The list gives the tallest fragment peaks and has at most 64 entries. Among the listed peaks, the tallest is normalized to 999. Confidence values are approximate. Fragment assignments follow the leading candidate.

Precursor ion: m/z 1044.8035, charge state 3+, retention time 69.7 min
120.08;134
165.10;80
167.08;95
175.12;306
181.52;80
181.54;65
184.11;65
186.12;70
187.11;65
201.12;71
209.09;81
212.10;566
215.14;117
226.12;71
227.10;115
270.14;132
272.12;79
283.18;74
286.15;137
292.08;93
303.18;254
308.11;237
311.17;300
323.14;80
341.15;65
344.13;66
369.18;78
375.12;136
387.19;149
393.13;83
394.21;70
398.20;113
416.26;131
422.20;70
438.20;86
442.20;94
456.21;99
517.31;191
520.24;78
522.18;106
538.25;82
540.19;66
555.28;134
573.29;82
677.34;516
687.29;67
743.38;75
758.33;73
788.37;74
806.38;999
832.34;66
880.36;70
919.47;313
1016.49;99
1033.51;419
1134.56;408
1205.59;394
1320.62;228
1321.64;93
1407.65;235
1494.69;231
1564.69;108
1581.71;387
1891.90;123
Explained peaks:
- 120.08: immonium F
- 175.12: y1
- 184.11: int. PN-CO
- 187.11: int. SV
- 209.09: int. EP-H2O
- 212.10: int. PN
- 215.14: int. IT
- 227.10: int. EP
- 292.08: int. C[+57.0215]M
- 303.18: y2
- 308.11: int. FC[+57.0215]
- 311.17: int. PNV
- 323.14: int. EPN-H2O
- 341.15: int. EPN
- 369.18: b4-H2O
- 375.12: int. C[+57.0215]MT-H2O
- 387.19: b4
- 393.13: int. C[+57.0215]MT
- 398.20: int. PNVS
- 416.26: y3
- 442.20: int. TEPN
- 456.21: b5-H2O
- 517.31: y4
- 540.19: int. FC[+57.0215]MT
- 555.28: b6-H2O
- 573.29: b6
- 677.34: y5
- 788.37: y6-H2O
- 806.38: y6
- 919.47: y7
- 1016.49: y8-NH3
- 1033.51: y8
- 1134.56: y9
- 1205.59: y10
- 1320.62: y11
- 1407.65: y12
- 1494.69: y13
- 1564.69: y14-NH3
- 1581.71: y14
- 1891.90: y17
Shortlist:
* GDITSVFC[+57.0215]MTEPNVSSSDATNIEC[+57.0215]TIQR: 0.99
Mods: carbamidomethylation on C8 and carbamidomethylation on C24 | Calculated mass: 3131.3846 Da | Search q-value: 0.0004 | Protein: Acyl-CoA dehydrogenase family member 11 (Acad11, Q80XL6) | Position in protein: 497-524 | Protein's organism: Mus musculus | Neutral mass: 3131.389 Da

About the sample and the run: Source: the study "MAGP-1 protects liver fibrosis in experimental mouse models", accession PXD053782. Derived from Mus musculus. Conditions of this sample: material: liver extracellular matrix scaffold; genotype: wild type (Mfap2+/+ littermate); treatment: carbon tetrachloride (CCl4) injection; time: 8 weeks of CCl4; extract: decellularized insoluble matrix, in-solution digest. Proteins were digested with trypsin. Spectra were recorded on LTQ Orbitrap Elite using HCD fragmentation.